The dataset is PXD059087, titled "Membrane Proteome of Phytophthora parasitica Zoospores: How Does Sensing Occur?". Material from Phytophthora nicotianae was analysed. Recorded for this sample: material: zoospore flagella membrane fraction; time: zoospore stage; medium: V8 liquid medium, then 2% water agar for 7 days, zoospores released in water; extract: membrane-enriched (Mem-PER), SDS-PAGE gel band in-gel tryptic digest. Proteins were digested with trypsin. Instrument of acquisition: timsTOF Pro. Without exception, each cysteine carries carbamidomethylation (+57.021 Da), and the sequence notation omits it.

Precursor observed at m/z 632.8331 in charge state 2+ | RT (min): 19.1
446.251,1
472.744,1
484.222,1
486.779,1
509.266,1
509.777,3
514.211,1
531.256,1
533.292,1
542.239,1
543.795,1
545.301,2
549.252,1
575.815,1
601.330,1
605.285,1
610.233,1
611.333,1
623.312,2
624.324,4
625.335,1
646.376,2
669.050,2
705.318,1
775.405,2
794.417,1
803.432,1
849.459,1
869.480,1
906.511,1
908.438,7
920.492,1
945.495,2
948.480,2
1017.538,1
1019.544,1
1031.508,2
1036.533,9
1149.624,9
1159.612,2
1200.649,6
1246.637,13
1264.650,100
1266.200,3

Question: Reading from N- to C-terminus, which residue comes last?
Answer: Lysine [K].

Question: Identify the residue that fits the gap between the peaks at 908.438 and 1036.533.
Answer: A gap of 128.095 fits lysine (K), residue mass 128.095.

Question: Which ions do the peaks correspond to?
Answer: {"1264.650": "p", "1149.624": "y10", "1036.533": "y9", "908.438": "y8", "646.376": "y6", "775.405": "y7-H2O", "1031.508": "b9", "533.292": "y5"}

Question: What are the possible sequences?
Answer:
1. DIKDM[Oxidation]LEVASK: 99%